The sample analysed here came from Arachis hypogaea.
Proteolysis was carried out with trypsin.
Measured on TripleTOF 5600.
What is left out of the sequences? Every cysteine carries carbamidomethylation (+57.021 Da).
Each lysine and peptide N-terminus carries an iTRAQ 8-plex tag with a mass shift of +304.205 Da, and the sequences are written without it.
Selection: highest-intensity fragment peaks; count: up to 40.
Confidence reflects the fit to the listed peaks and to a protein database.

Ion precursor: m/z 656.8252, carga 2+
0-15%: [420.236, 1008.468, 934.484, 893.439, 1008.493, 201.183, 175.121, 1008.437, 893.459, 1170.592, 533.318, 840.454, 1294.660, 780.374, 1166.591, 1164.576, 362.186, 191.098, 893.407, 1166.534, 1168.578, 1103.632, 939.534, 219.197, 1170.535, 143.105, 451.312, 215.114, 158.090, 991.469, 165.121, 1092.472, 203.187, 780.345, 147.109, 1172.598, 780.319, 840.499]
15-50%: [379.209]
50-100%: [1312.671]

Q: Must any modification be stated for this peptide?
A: No, none.

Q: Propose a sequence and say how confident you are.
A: DLSQADFGR (confidence 98%)

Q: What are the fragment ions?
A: 379.21 is y3; 420.24 is b1; 934.48 is b6; 893.44 is y8; 175.12 is y1; 533.32 is b2; 780.37 is y7; 362.19 is y3-17; 215.11 is y2-17; 158.09 is y1-17

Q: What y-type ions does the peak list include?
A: y1, y3, y7 and y8.

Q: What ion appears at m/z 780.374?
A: That peak, m/z 780.374, is y7: the last 7 residues (SQADFGR), charge 1+.

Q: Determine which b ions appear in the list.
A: b1, b2 and b6.